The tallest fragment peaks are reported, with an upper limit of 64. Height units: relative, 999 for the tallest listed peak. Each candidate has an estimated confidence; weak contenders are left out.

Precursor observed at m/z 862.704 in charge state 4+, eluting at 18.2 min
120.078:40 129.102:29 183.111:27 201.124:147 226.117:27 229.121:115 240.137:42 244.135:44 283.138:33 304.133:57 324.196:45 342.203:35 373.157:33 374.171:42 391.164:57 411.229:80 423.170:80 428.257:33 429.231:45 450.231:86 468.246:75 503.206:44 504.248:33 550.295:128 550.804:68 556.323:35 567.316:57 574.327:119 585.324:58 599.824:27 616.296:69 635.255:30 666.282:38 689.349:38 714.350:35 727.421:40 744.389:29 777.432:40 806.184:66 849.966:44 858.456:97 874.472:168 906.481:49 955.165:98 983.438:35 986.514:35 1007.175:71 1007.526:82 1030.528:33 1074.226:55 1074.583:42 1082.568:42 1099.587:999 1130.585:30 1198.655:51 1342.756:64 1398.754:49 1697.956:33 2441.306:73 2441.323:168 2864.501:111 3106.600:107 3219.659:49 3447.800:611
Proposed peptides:
  EVLSGVM[+15.9949]FQPFEELKGELSLVPQGKDQSLAR 0.90
Share of listed intensity explained: 62%
Bonds covered: 12 of 30
Peak assignments:
mz,ion
574.327,y_5
689.349,y_6
874.472,y_8
1099.587,y_10
550.295,y_10²⁺
1198.655,y_11
599.824,y_11²⁺
1398.754,y_13
2441.306,y_22
955.165,y_25³⁺
1007.175,y_27³⁺
3106.600,y_28
3219.659,y_29
229.121,b_2
342.203,b_3
429.231,b_4
585.324,b_6
1030.528,b_28³⁺
428.257,y_4-H2O
556.323,y_5-H2O
1082.568,y_10-NH3
324.196,b_3-H2O
411.229,b_4-H2O
468.246,b_5-H2O
567.316,b_6-H2O
714.350,b_7-H2O
201.124,a_2
858.456,prec-NH3⁴⁺
226.117,QP internal
283.138,PQG internal
304.133,GVM[+15.9949] internal
374.171,PFE internal
391.164,SGVM[+15.9949] internal
423.170,M[+15.9949]FQ internal
616.296,PFEEL internal
744.389,PFEELK internal

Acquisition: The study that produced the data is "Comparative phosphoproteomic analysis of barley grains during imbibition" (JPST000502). The sample: organism: Hordeum vulgare; strain: Golden Promise; material: embryo; extract: phosphopeptide enrichment (HAMMOC, titania). Proteolytic enzyme: trypsin. Instrument for these spectra: TripleTOF 5600.